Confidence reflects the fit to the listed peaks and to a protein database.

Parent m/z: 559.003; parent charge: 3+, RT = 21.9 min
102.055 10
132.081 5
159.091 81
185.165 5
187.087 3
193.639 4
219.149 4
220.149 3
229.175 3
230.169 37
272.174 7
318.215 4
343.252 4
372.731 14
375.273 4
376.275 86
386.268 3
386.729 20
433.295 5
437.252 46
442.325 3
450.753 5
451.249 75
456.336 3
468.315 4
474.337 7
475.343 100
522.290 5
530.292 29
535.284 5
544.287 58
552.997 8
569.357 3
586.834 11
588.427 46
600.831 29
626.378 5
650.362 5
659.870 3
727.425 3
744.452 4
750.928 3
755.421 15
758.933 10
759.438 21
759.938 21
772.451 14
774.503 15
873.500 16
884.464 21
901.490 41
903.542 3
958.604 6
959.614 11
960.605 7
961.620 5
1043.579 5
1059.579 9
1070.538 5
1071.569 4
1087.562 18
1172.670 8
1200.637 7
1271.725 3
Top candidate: (+229.16)-RVTGEEWLVK(+229.16) (0.99)
Molecular formula: C71[13C]8H129N17[15N]2O20; Monoisotopic mass: 1673.9870 Da; Share of listed intensity explained: 74%; Cleavages seen: 6 of 9; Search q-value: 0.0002; Observed mass: 1673.987 Da; Order not shown by the fragments: V2-E5
Ions assigned:
m/z 376.275: y1
m/z 475.343: y2
m/z 588.427: y3
m/z 774.503: y4
m/z 903.542: y5
m/z 386.268: b1
m/z 193.639: b1 2+
m/z 772.451: b5
m/z 386.729: b5 2+
m/z 901.490: b6
m/z 451.249: b6 2+
m/z 1087.562: b7
m/z 544.287: b7 2+
m/z 1200.637: b8
m/z 600.831: b8 2+
m/z 650.362: b9 2+
m/z 586.834: y8-H2O 2+
m/z 1271.725: y9-H2O
m/z 468.315: b2-NH3
m/z 569.357: b3-NH3
m/z 626.378: b4-NH3
m/z 755.421: b5-NH3
m/z 884.464: b6-NH3
m/z 1070.538: b7-NH3
m/z 535.284: b7-H2O 2+
m/z 744.452: a5
m/z 873.500: a6
m/z 1059.579: a7
m/z 552.997: precursor-H2O 3+
m/z 102.055: immonium E
m/z 159.091: immonium W
m/z 230.169: tag ion

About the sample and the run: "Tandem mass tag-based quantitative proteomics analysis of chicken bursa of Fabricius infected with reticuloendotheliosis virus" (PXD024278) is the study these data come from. Taxonomy: Gallus gallus. The sample: strain: specific-pathogen-free chicken; material: bursa of Fabricius; fraction: 5. Cleaved with trypsin. MS instrument: Q Exactive Plus | fragmentation: HCD.